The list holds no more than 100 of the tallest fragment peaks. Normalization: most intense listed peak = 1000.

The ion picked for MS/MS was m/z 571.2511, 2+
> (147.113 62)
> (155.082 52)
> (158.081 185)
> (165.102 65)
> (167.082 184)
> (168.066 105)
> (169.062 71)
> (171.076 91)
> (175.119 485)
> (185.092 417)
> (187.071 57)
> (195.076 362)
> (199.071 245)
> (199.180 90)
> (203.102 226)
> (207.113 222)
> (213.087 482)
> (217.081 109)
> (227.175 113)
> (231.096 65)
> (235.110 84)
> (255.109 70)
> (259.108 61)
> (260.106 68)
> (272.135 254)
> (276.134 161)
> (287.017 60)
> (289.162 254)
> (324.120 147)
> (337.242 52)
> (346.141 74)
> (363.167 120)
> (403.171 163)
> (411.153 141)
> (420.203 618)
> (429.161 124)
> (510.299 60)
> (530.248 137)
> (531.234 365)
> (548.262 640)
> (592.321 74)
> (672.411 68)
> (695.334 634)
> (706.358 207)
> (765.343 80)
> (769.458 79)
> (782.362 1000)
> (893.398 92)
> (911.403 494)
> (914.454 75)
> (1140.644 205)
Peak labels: y1 +R at 175.119 | y2 +N at 289.162 | y3 +M at 420.203 | y4 +Q at 548.262 | y5 +F at 695.334 | y6 +S at 782.362 | y7 +E at 911.403 | b2 +ET at 231.096 | y2-NH3 at 272.135 | y4-H2O at 530.248 | y4-NH3 at 531.234 | y6-NH3 at 765.343 | y7-H2O at 893.398 | b2-H2O at 213.087 | b4-H2O at 429.161 | a2 at 203.102 | internal ES-H2O at 199.071 | internal SF-CO at 207.113 | internal ES at 217.081 | internal SF at 235.110 | internal QM at 260.106 | internal FQ at 276.134 | internal SFQ at 363.167
Interpretation: ETESFQMNR
Match confidence: 0.99
Lower-ranked matches: n/a
Calculated mass: 1140.4870 Da
Matched intensity: 67%
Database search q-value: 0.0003
Source protein: Acetyl-CoA carboxylase 1 (ACACA, Q13085)
Protein's organism: Homo sapiens
Termini: one end was not made by the enzyme
Order not shown by the fragments: E1-T2

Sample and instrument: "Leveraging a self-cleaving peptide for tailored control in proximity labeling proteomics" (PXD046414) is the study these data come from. The analysed material came from Homo sapiens. Sample details: material: cells; extract: streptavidin pull-down of biotinylated proteins. Enzymatic digestion was performed using trypsin. Acquisition instrument: Q Exactive HF. Charge deconvolution was applied to those fragments whose charge was readable.